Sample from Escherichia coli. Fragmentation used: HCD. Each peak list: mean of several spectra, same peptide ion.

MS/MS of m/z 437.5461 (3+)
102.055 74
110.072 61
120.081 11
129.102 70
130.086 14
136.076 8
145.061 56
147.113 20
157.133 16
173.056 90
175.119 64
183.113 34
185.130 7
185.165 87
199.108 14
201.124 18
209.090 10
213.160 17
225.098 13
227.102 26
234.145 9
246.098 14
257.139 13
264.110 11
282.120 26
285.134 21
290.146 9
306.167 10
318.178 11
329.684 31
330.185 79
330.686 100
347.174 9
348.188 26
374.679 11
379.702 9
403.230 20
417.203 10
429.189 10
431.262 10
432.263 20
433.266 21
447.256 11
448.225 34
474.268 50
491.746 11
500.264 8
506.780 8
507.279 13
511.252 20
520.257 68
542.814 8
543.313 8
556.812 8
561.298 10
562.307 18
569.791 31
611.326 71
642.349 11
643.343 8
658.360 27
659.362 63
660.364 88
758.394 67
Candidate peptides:
* [+43.0058]-EVGSHFHALDR (prob. 0.99)
Modifications: carbamylation on the N-terminus
Cleavages seen: 10 of 10
Source protein: Sugar phosphatase YidA (yidA, P0A8Y5)
Location: 102-112
Order not shown by the fragments: none
Explained peaks:
173.056	b1
102.055	imm. E
611.326	y5
520.257	y9 2+
758.394	y6
175.119	y1
110.072	imm. H
145.061	a1
474.268	y4
448.225	y7 2+
569.791	y10 2+
282.120	int GSH
403.230	y3
264.110	int GSH-H2O
120.081	imm. F
491.746	y8 2+
429.189	int GSHF
306.167	y5 2+
379.702	y6 2+
347.174	y9 3+
290.146	y2